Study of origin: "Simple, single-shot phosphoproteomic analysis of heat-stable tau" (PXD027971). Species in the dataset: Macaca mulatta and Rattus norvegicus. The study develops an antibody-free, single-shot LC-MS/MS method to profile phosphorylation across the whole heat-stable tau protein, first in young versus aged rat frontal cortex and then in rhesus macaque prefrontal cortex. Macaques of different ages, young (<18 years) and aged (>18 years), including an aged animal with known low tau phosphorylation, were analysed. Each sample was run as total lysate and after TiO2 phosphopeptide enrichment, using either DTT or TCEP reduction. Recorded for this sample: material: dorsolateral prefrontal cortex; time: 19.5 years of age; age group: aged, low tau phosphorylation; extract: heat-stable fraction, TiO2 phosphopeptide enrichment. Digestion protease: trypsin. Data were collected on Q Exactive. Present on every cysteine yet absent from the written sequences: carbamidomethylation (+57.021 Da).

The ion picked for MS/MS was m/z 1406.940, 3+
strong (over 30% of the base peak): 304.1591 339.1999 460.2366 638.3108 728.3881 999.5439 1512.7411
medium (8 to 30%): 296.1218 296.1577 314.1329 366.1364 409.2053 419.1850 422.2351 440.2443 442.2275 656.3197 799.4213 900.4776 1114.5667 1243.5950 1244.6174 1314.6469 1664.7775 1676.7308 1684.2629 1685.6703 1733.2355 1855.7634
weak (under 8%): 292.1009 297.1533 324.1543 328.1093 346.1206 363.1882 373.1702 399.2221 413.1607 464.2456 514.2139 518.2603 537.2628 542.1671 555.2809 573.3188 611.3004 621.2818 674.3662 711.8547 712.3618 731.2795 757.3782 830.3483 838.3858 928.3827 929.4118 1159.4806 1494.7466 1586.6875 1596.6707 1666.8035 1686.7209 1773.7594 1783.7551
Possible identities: {"ESPLQTPAEDGS[Phospho]EELGSETSDAKST[Phospho]PTAEDVTAPLVDER": "unlikely, 15%", "ESPLQTPAEDGSEELGS[Phospho]ETSDAKST[Phospho]PTAEDVTAPLVDER": "unlikely, 10%", "ESPLQTPAEDGS[Phospho]EELGSETSDAKS[Phospho]TPTAEDVTAPLVDER": "unlikely, 10%", "ESPLQTPAEDGSEELGSETS[Phospho]DAKST[Phospho]PTAEDVTAPLVDER": "unlikely, 10%"}
The fragments leave the site open.
Neutral mass: 4217.798 Da
Assignments for the first candidate: y2 +ER (304.16); y3 +D (419.19); y6 +PLV (728.39); y7 +A (799.42); y8 +T (900.48); y9 +V (999.54); y10 +D (1114.57); y11 +E (1243.60); y12 +A (1314.65); y14 +PT (1512.74); b3 +ESP (314.13); b6 +LQT (656.32); y8-NH3^2 (442.23); y14-H2O (1494.75); y15-NH3 (1676.73); y15-H2O^2 (838.39); y33-H3PO4^2 (1733.24); y34-H3PO4^2 (1783.76); b3-H2O (296.12); b4-H2O (409.21); b5-H2O (537.26); b6-H2O (638.31); int. PLQ (339.20); int. PAED (413.16); int. PLQT (440.24); int. PTAED (514.21)